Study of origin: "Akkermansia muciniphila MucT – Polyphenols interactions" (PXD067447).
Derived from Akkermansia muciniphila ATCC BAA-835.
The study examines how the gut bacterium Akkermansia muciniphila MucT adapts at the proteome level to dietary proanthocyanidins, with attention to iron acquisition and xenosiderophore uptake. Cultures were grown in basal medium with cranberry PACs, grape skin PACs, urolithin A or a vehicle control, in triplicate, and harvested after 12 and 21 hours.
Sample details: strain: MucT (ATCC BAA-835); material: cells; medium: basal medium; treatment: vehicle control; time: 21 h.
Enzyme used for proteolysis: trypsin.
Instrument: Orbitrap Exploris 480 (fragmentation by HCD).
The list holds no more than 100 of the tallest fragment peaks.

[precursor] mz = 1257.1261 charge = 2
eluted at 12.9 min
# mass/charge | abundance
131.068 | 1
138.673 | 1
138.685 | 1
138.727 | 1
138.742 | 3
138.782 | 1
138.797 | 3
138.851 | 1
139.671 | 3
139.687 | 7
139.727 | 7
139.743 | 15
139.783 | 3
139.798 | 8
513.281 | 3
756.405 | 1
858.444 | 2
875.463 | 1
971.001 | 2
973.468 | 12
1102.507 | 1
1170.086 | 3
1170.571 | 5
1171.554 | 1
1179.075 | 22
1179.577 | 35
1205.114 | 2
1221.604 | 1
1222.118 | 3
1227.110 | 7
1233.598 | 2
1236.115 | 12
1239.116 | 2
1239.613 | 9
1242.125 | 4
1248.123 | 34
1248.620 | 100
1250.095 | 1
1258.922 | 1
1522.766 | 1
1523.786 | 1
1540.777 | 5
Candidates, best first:
#1 C(pam)WVNKRDEVVSQQNSRPSGPR (prob. 35%)
Identified fragments: 513.281: y5, 756.405: y7, 858.444: b6, 973.468: b7, 1102.507: b8, 1170.086: b20^2+, 1248.123: p-H2O^2+, 1248.620: p-NH3^2+, 1522.766: y14-H2O, 1523.786: y14-NH3, 1540.777: y14